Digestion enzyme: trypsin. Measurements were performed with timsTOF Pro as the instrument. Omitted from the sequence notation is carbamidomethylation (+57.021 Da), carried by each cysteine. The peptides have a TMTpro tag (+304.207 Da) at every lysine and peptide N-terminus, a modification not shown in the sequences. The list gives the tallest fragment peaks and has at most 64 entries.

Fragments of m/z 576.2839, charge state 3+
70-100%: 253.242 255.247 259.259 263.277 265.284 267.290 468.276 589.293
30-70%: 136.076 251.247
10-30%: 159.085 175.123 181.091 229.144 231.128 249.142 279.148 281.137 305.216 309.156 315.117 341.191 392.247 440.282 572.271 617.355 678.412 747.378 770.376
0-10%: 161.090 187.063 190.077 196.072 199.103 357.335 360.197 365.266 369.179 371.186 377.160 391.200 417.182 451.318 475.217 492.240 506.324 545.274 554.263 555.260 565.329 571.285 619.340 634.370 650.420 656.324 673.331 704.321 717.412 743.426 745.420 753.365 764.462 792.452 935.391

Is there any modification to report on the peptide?
No, none.

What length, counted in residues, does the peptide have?
12 residues long.

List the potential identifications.
YPLNCADPTSER
Confidence: 99%

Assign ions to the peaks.
imm. Y 136.076; cleaved tag 305.216; a1 440.282; b1 468.276; y4-17 475.217; y4 492.240; b2 565.329; y5-18 571.285; y5-17 572.271; y5 589.293; a3 650.420; b3 678.412; y6 704.321; a4 764.462; b4 792.452; y8 935.391

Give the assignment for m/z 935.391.
m/z 935.391 is assigned as y8, that is, the last 8 residues (CADPTSER), charge 1+.

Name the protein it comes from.
Tyrosine-protein phosphatase non-receptor type (Ptpn11, A0A9J7FYL8), residues 100 to 111; number of other genes with the same peptide: 2.

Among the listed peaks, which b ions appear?
b1, b2, b3 and b4.